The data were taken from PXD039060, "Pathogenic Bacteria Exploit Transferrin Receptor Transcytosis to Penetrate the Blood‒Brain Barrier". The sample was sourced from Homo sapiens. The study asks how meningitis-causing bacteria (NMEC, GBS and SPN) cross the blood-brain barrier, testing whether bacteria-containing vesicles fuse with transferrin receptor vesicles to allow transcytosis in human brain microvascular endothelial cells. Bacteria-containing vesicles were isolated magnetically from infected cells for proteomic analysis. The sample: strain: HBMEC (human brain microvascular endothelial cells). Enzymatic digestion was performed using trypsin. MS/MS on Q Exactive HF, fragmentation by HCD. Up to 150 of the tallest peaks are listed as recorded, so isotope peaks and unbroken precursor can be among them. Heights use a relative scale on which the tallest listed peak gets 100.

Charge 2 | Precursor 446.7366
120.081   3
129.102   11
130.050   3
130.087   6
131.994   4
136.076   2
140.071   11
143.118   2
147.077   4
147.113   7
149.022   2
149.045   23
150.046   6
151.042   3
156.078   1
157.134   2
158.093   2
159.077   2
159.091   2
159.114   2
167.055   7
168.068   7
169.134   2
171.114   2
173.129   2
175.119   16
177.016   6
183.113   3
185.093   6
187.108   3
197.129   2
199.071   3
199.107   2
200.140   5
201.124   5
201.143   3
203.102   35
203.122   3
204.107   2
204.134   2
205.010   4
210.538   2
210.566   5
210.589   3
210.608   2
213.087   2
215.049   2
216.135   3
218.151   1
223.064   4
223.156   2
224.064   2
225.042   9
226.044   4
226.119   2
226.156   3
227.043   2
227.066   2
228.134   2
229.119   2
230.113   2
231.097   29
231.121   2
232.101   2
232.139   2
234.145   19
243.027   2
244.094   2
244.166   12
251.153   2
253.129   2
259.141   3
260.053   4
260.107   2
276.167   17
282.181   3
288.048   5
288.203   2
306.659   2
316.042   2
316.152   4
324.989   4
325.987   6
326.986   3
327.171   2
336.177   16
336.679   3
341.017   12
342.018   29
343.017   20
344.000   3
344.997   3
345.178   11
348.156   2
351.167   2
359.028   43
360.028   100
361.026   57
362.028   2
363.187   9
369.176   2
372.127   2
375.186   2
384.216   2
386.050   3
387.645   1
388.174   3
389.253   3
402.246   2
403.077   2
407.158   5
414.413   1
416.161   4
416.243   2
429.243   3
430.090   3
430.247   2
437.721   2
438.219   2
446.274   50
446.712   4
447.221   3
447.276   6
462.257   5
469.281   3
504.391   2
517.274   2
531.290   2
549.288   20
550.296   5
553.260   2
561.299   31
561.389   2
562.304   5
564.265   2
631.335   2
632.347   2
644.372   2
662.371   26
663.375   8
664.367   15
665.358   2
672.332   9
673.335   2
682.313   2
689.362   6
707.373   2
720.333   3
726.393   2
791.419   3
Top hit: TEISVESK 99%
Mods: none
Formula: C37H65N9O16
Theoretical neutral mass: 891.4549 Da
Precursor error: +4.2 ppm
Explained intensity: 21%
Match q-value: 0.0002
Source protein: Twinfilin-2 (TWF2, Q6IBS0)
Protein positions: 164-171
Neutral mass: 891.459 Da
Order taken from the database: none
Assignments:
- 129.102: y1-H2O
- 130.087: y1-NH3
- 147.113: y1
- 203.102: a2
- 204.107: a2 13C
- 213.087: b2-H2O
- 216.135: y2-H2O
- 231.097: b2
- 232.101: b2 13C
- 234.145: y2
- 316.152: int SVE
- 345.178: y3-H2O
- 363.187: y3
- 438.219: precursor-NH3²⁺
- 462.257: y4
- 549.288: y5
- 550.296: y5 13C
- 662.371: y6
- 663.375: y6 13C
- 791.419: y7